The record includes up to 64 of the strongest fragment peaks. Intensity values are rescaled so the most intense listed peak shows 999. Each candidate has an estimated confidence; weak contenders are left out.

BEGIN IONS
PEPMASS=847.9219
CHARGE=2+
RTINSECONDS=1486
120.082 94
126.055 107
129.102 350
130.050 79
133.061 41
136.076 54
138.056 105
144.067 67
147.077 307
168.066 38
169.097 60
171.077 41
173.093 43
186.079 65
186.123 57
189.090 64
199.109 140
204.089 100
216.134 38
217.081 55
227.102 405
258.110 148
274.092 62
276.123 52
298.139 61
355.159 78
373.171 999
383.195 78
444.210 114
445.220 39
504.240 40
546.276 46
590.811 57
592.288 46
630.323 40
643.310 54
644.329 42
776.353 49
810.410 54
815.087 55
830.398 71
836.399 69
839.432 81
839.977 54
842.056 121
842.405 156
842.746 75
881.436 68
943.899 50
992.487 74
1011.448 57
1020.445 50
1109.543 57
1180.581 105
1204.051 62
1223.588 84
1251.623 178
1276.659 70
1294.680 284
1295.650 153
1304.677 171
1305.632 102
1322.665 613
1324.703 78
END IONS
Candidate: EPLQARADEVAAAPEQ
Reliability: confident, 98%
Other possibilities: none
Modified residues: none; Theoretical neutral mass: 1693.8271 Da; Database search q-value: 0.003; Neutral mass: 1693.829 Da; Order not fixed by the main ion series: E1-P2, L3-D8, E9-V10
Labelled peaks:
y1	147.077
y2	276.123
y3	373.171
y4	444.210
b2	227.102
b8	881.436
b10	1109.543
b11	1180.581
b11++	590.811
b12	1251.623
b13	1322.665
y1-NH3	130.050
y2-H2O	258.110
y3-H2O	355.159
b9-H2O	992.487
b10-H2O++	546.276
b13-H2O	1304.677
b13-NH3	1305.632
a2	199.109
AP internal	169.097
APE internal	298.139

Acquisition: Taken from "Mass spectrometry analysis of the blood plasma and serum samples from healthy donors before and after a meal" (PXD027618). Organism: Homo sapiens. Sample conditions: material: blood serum; clinical group: healthy; extract: endogenous peptides (below 10 kDa ultrafiltrate, C18 desalted). Was there a digestion step? No, the peptides were measured without protease treatment. The mass spectrometer used for acquisition was Q Exactive HF.